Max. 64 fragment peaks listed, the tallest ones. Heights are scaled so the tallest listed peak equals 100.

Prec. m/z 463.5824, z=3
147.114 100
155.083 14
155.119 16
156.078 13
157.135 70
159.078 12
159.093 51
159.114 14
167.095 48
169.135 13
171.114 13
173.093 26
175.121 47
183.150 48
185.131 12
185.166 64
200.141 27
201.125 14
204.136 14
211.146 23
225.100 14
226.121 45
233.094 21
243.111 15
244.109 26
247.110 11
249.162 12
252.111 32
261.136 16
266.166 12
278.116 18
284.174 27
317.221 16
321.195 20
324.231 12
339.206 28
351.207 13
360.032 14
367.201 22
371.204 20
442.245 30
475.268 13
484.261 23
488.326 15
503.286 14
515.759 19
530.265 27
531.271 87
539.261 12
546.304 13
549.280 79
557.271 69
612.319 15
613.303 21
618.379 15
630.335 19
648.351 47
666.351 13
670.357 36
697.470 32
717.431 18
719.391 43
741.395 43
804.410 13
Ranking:
1. H[Carbamidomethyl]GPISVAIDASHK, 60%
2. [Carbamidomethyl]-HGPISVAIDASHK, 15%
Measured neutral mass: 1387.725 Da
Peak assignments, taking the likeliest candidate:
y1 +K	147.114
y2 +H	284.174
y3 +S	371.204
y4 +A	442.245
y5 +D	557.271
y6 +I	670.357
y7 +A	741.395
b2 +H[Carbamidomethyl]G	252.111
b5 +PIS	549.280
b6 +V	648.351
b7 +A	719.391
y5-H2O	539.261
b5-H2O	531.271
b6-H2O	630.335
a1	167.095

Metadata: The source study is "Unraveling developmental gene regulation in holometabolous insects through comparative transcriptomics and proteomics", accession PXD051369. The sample was taken from Bombyx mori. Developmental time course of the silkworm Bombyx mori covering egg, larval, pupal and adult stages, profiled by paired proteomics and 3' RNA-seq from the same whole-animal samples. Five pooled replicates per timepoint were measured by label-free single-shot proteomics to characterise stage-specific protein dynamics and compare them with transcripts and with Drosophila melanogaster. Sample conditions: material: whole animal; time: egg, freshly laid (white); stage: egg. Digested with trypsin. Tandem mass spectra were obtained on Orbitrap Exploris 480 by means of HCD fragmentation.